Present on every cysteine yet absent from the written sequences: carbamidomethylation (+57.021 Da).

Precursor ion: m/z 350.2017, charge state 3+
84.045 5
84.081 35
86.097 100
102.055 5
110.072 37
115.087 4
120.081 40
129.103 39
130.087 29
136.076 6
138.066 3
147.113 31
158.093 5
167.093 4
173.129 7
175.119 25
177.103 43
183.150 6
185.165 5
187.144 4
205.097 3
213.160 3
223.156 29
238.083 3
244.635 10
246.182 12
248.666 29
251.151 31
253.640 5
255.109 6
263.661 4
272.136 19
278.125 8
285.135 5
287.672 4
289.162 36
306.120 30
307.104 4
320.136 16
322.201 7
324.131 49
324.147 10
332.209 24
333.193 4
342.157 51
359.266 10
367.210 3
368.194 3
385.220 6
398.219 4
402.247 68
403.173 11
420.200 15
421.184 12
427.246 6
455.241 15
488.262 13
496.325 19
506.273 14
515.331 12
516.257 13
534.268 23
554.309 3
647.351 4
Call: [+42.0106]-FLVLINCK
ID confidence: near certain, 98%
Runners-up: nothing close
Mods: acetylation on the N-terminus
Formula: C49H81N11O12S
Monoisotopic mass: 1047.5787 Da
Precursor error: +4.4 ppm
Explained intensity: 38%
Backbone bonds with an ion: 4 of 7
Precursor neutral mass: 1047.583 Da
Assigned peaks:
  86.097 Imm-L/I
  402.247 b3
  120.081 Imm-F
  129.103 y1-H2O
  84.081 Imm-K-NH3
  147.113 y1
  130.087 y1-NH3
  534.268 y4
  516.257 y4-H2O
  515.331 b4
  421.184 y3
  403.173 y3-H2O
  647.351 y5

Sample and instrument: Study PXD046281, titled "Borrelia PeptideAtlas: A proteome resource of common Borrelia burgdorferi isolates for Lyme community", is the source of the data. The biological material was derived from Borreliella burgdorferi. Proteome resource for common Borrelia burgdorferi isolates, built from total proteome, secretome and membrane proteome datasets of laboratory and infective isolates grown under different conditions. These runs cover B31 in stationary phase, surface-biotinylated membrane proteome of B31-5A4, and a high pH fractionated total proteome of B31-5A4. Recorded for this sample: run type: fraction series; strain: B31-5A4; extract: total proteome, high pH reversed-phase fractionation; fraction: fraction 1.